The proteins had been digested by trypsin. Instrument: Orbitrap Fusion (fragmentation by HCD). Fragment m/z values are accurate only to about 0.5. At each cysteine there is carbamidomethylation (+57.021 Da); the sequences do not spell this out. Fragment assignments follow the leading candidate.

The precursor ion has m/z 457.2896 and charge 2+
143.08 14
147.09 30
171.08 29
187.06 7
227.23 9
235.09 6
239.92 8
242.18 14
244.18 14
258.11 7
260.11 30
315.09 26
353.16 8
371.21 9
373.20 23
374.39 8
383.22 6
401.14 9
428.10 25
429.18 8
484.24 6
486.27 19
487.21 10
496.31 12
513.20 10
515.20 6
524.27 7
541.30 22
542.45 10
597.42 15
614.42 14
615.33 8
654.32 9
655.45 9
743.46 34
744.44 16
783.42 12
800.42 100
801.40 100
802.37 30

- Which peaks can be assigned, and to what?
  800.42,y7
743.46,y6
147.09,y1
260.11,y2
171.08,b2
428.10,b4
373.20,y3
541.30,b5
486.27,y4
744.44,y6 isotope
242.18,y2-H2O
614.42,y5
143.08,a2
783.42,y7-NH3
542.45,b5 isotope
654.32,b6
374.39,y3 isotope
429.18,b4 isotope
524.27,b5-NH3

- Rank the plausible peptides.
  LGEQLLLK, 0.99

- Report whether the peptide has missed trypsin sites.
  None present.

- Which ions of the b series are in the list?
  b2, b4, b5 and b6.

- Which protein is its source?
  UDP-N-acetylmuramate--L-alanine ligase (murC, D6GSN4), residues 442 to 449.